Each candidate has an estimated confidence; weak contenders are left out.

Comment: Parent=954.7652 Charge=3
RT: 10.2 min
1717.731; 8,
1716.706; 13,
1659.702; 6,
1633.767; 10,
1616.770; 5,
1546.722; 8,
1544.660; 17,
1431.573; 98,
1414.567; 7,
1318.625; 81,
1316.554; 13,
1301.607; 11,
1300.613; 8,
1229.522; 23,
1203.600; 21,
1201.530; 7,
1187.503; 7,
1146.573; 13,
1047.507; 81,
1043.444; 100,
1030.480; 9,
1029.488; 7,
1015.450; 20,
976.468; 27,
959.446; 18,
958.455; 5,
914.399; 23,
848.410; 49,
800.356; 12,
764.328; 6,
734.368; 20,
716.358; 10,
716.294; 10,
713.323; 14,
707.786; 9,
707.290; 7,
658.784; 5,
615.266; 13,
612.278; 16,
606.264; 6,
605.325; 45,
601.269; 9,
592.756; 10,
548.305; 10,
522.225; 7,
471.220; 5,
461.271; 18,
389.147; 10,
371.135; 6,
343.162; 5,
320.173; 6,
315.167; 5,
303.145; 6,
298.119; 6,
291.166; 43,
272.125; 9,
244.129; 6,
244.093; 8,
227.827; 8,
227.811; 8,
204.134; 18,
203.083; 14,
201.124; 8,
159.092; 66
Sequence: YRYETSNEWSDIN[Deamidated]GVAQNEGSGISGK (confidence 0.99)
PTMs: deamidation on N13 | Calculated mass: 2861.2740 Da | Error: -0.1 ppm | Bonds covered: 21 of 25 | Residues the ladder does not order: Y1-R2, Y3-E4, G22-I23, G25-K26
Annotation:
1043.444 b8+
1431.573 b11+
1318.625 y14+
1047.507 y11+
159.092 imm(W)
848.410 y9+
605.325 y7+
291.166 y3+
976.468 y10+
1229.522 b9+
914.399 b7+
1203.600 y13+
734.368 y8+
1015.450 a8+
461.271 y5+
204.134 y2+
959.446 y10-NH3+
1544.660 b12+
612.278 b4+
713.323 b5+
1316.554 b10+
1716.706 b14+
615.266 b9++
1146.573 y12+
800.356 b6+
1301.607 y14-NH3+
1633.767 y17+
389.147 int(WSD)
716.358 y15++
716.294 b11++
548.305 y6+
707.786 b11-NH3++
272.125 int(N[Deamidated]GV)
1030.480 y11-NH3+
1300.613 y14-H2O+
201.124 int(IS)
244.093 int(NE)
1546.722 y16+
707.290 b11-H2O++
522.225 b8++
1029.488 y11-H2O+
1414.567 b11-NH3+
1201.530 a9+
320.173 b2+
303.145 b2-NH3+
1659.702 b13+
764.328 b12-NH3++
371.135 int(WSD-H2O)
606.264 b9-H2O++
343.162 int(N[Deamidated]GVA)
658.784 b10++
958.455 y10-H2O+
315.167 int(GSGI)

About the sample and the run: This one is from Campylobacter jejuni. Recorded for this sample: material: bacterial colonies isolated from retail chicken meat; medium: selective agar, microaerobic, 37 °C; extract: whole-cell lysate, in-gel trypsin digest. Protein digestion was performed with trypsin. Instrument = Orbitrap Exploris 240.